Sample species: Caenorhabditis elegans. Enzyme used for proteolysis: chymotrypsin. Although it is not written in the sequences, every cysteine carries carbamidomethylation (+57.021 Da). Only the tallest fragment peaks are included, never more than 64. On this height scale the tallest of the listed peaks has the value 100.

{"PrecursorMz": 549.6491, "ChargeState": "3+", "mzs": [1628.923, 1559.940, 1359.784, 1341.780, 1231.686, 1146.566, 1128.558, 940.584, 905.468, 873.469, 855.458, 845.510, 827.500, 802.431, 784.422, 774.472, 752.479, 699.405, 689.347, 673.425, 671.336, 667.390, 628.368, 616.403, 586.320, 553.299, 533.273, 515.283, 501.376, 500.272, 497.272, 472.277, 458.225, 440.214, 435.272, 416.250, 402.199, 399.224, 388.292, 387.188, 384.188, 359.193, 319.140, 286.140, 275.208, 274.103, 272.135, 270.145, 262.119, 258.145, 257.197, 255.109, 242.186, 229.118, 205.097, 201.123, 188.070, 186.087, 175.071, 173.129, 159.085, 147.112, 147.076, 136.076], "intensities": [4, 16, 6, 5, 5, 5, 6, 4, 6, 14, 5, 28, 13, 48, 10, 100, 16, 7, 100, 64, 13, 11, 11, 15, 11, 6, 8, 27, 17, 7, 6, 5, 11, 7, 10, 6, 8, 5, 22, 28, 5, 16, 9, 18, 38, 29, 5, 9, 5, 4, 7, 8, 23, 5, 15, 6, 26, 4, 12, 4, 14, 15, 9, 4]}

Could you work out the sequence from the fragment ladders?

The precursor at m/z 549.6491 with charge 3+ has a neutral mass of 1645.925 Da.

y-ion ladder, read starting at the C-terminus, from H2O plus a proton (19.018):
y1 147.112: +128.094 = K
y2 275.208: +128.096 = K
y3 388.292: +113.084 = L/I
y4 501.376: +113.084 = L/I
y5 616.403: +115.027 = D
y6 673.425: +57.022 = G
y7 774.472: +101.047 = T
y8 845.510: +71.038 = A
y? 1231.686: +386.176 = a gap (residues unknown)
y? 1359.784: +128.098 = K
The whole peptide (MH+) lies 287.15 above the last y ion, matching possibly M + R

We read the b series from the N-terminus, starting from a proton (1.007):
b2 175.071: +174.064 = a mass that would fit S + S
b4 416.250: +241.179 = possibly K + L/I
b? 689.347: +273.097 = possibly C(+57.02) + L/I, or S + W
b? 802.431: +113.084 = L/I
b? 873.469: +71.038 = A
b? 1146.566: +273.097 = possibly C(+57.02) + L/I, or S + W

From b 175.071, y 1359.784 and the neutral mass: 113.09 = L/I

From these steps alone: <174.064>LK<273.097>LATGDLLKK. L = Leu or Ile.

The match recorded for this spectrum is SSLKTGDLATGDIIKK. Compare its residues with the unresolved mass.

174.064 = SS (calculated 174.064)
273.097 = TGD (calculated 273.096)
Whole peptide: calculated 1645.925 Da, measured 1645.925.

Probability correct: 0.99
Peak labels: a2 147.076, y1 147.112, internal SL-CO 173.129, b2 175.071, internal SL 201.123, internal DL 229.118, internal LK 242.186, y2-H2O 257.197, b3-H2O 270.145, internal TGD 274.103, y2 275.208, internal GDL 286.140, internal TGDL 387.188, y3 388.292, b4-NH3 399.224, internal KTGD 402.199, b4 416.250, b5-NH3 500.272, y4 501.376, y5 616.403, b7-H2O 671.336, y6 673.425, b7 689.347, y7 774.472, b8-H2O 784.422, b8 802.431, y8-H2O 827.500, y8 845.510, b9-H2O 855.458, b9 873.469, y9-H2O 940.584, b12-H2O 1128.558, b12 1146.566, y12 1231.686, y13-H2O 1341.780, y13 1359.784